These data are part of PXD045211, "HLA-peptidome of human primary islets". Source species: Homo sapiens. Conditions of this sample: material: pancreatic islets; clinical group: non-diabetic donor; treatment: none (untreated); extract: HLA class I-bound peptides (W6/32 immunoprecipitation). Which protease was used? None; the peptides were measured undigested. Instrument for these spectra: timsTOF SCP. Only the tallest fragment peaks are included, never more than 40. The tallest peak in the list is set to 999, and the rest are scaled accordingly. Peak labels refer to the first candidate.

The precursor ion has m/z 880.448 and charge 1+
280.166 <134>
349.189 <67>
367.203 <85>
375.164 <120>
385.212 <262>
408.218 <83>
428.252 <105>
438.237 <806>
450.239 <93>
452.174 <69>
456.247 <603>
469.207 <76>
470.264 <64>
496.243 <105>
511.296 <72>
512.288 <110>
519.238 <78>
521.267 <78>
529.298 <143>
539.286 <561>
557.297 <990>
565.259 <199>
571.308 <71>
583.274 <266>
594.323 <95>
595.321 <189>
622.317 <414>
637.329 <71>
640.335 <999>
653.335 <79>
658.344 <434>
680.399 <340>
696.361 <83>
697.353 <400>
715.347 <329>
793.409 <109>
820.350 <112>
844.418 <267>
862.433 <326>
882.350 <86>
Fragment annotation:
ion	m/z
b4-H2O	367.20
b4	385.21
a5	428.25
b5-H2O	438.24
b5	456.25
internal-PLSAT	470.26
y5	496.24
a6	529.30
b6-H2O	539.29
b6	557.30
y6-H2O	565.26
internal-PLSATT	571.31
y6	583.27
b7-H2O	640.34
b7	658.34
y7	696.36
b8-H2O	697.35
y8	793.41
p-H2O	862.43
Top candidate: SPLSATTGF (prob. 99%)
Chemical formula: C39H61N9O14; Theoretical neutral mass: 879.4338 Da; Bond coverage: 7 of 8; From protein: Prospero homeobox protein 1 (PROX1, Q92786); Protein positions: 467-475; Precursor neutral mass: 879.441 Da; Residues whose order the peaks leave open: G8-F9